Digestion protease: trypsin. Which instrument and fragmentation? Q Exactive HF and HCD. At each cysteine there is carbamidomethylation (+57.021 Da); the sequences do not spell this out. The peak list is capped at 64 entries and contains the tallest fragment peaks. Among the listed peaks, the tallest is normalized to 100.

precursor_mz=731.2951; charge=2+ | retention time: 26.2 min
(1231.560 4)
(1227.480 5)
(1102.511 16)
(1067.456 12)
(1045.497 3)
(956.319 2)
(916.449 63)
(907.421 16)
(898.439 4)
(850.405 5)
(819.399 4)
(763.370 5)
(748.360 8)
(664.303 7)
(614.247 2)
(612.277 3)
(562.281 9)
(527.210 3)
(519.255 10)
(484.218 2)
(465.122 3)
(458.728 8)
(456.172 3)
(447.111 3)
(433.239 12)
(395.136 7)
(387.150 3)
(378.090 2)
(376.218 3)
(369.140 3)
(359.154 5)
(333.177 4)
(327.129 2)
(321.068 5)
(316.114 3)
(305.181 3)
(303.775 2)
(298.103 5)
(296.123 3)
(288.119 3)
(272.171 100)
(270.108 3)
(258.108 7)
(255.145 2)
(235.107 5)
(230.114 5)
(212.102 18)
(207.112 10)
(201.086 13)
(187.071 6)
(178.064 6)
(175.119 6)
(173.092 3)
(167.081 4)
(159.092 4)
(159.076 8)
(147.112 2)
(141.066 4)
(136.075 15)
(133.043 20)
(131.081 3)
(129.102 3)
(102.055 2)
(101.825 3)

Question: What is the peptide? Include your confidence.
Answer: YACCGSVNYDPR
Chance of being right: 0.99

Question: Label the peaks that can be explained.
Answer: imm(C(cam)) 133.043; imm(Y) 136.075; y1+ 175.119; a2+ 207.112; b2+ 235.107; y2-NH3+ 255.145; y2+ 272.171; int. CCG 378.090; b3+ 395.136; int. CCGS 465.122; y10++ 614.247; y5+ 664.303; y6+ 763.370; y7+ 850.405; y8+ 907.421; y9+ 1067.456; y10+ 1227.480
Further peaks fit a co-eluting peptide: ASAEGEPAWEGAGTK (2+), giving y1+ 147.112; b2+ 159.076; b3+ 230.114; y3+ 305.181; b4+ 359.154; y4+ 376.218; y5+ 433.239; y6+ 562.281; y7+ 748.360; y8+ 819.399; y9+ 916.449; y10+ 1045.497; y11+ 1102.511; y12+ 1231.560